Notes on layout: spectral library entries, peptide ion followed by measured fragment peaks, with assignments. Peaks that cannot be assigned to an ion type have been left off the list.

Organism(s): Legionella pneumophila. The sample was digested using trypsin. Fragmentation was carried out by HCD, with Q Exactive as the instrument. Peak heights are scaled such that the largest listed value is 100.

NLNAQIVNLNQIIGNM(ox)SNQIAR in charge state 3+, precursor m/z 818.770
1006.4742 (rel. 100) y9; 228.1343 (rel. 78) b2; 1119.5582 (rel. 74) y10; 200.1395 (rel. 71) a2; 942.4755 (rel. 63) y9-CH4SO; 1055.5591 (rel. 45) y10-CH4SO; 688.3741 (rel. 39) y6; 246.1562 (rel. 35) y2
753.4263 (rel. 27) b7; 654.3574 (rel. 25) b6; 175.1190 (rel. 25) y1; 342.1770 (rel. 25) b3; 243.1089 (rel. 23) int(NQ); 101.0714 (rel. 23) imm Q; 413.2143 (rel. 22) b4; 541.2736 (rel. 20) b5
736.3986 (rel. 20) b7-NH3; 199.1807 (rel. 19) int(II-CO); 359.2402 (rel. 19) y3; 637.3312 (rel. 18) b6-NH3; 356.1927 (rel. 17) int(LNQ); 980.5530 (rel. 17) b9; 227.1756 (rel. 15) int(II); 470.2367 (rel. 14) int(NLNQ)
186.0875 (rel. 14) int(NA); 524.2469 (rel. 14) b5-NH3; 601.3417 (rel. 14) y5; 242.1498 (rel. 14) int(QI); 949.4527 (rel. 13) y8; 835.4093 (rel. 13) y7; 1232.6432 (rel. 13) y11; 314.1458 (rel. 12) int(NAQ)
867.4694 (rel. 12) b8; 1222.6521 (rel. 12) b11; 885.4545 (rel. 12) y8-CH4SO; 214.1551 (rel. 11) int(QI-CO); 850.4413 (rel. 10) b8-NH3; 171.1129 (rel. 10) int(IG); 487.2991 (rel. 10) y4; 200.1031 (rel. 10) int(AQ)
214.1185 (rel. 10) int(VN); 989.4490 (rel. 9) y9-NH3; 211.1077 (rel. 8) b2-NH3; 963.5267 (rel. 8) b9-NH3; 313.1870 (rel. 8) int(AQI); 327.2030 (rel. 8) int(IVN); 427.2307 (rel. 7) int(LNAQ); 325.1508 (rel. 7) b3-NH3
1168.6501 (rel. 5) y11-CH4SO; 1077.5696 (rel. 5) b10-NH3
Certainty: near certain, 99%

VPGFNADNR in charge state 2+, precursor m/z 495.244
793.3596 (rel. 100) y7; 289.1619 (rel. 82) y2; 445.7098 (rel. 66) y8^2; 589.2694 (rel. 39) y5; 155.0816 (rel. 33) int(PG); 890.4125 (rel. 31) y8; 169.1337 (rel. 30) a2; 736.3383 (rel. 29) y6
602.2573 (rel. 24) int(PGFNAD); 475.2262 (rel. 17) y4; 120.0811 (rel. 17) imm F; 197.1286 (rel. 16) b2; 175.1192 (rel. 12) y1; 404.1892 (rel. 11) y3; 302.1500 (rel. 9) int(PGF); 127.0868 (rel. 7) int(PG-CO)
416.1926 (rel. 6) int(PGFN); 254.1496 (rel. 5) b3; 272.1353 (rel. 5) y2-NH3; 701.3271 (rel. 4) b7; 437.1960 (rel. 4) y8-NH3^2; 776.3307 (rel. 3) y7-NH3; 572.2440 (rel. 3) y5-NH3; 436.7047 (rel. 2) y8-H2O^2
873.3822 (rel. 1) y8-NH3; 158.0927 (rel. 1) y1-NH3
Certainty: near certain, 99%